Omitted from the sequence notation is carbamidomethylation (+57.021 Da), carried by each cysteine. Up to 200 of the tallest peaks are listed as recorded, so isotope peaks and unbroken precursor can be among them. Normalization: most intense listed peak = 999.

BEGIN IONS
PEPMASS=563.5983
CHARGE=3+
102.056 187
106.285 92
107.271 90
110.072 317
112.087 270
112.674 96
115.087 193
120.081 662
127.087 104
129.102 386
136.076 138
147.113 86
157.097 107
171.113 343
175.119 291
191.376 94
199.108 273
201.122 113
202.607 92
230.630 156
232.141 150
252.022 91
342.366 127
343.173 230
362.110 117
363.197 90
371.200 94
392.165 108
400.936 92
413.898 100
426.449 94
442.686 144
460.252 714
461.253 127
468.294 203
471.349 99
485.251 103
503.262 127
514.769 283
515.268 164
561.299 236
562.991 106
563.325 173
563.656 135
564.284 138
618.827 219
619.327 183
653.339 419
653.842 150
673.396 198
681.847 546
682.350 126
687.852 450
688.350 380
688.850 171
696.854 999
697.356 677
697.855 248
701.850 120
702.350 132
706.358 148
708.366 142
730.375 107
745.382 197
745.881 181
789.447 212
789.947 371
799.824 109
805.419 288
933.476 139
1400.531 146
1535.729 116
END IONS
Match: TPSS[Phospho]FRQPFTPTSR
Chance of being right: 0.95
Modifications: phosphorylation on S4 | Formula: C71H110N21O25P | Mass error: +0.7 ppm | Cleavages seen: 9 of 13 | Protein: Nuclear pore complex protein Nup107 (NUP107, P57740) | Position in protein: 55-68 | Protein's organism: Homo sapiens | Measured neutral mass: 1687.773 Da | Stretches of unproven order: T1-P2, S3-S4, F5-R6, T12-S13
Peak annotations: 112.087 [immonium R-NH3], 120.081 [immonium F], 171.113 [a2], 175.119 [y1], 199.108 [b2], 230.630 [y4++], 363.197 [y3], 442.686 [b7++], 460.252 [y4], 461.253 [y4 M+1], 561.299 [y5], 618.827 [y10++], 619.327 [y10++ M+1], 653.339 [y11-H3PO4++], 653.842 [y11-H3PO4++ M+1], 696.854 [y12-H3PO4++], 697.356 [y12-H3PO4++ M+1], 697.855 [y12-H3PO4++ M+2], 708.366 [y6], 745.382 [y13-H3PO4++], 745.881 [y13-H3PO4++ M+1], 805.419 [y7], 933.476 [y8]

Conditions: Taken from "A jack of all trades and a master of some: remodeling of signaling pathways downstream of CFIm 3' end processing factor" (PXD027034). In terms of species, the sample is from Homo sapiens. Sample details: material: cultured cells (cell line). Mass spectrometer used: Q Exactive HF.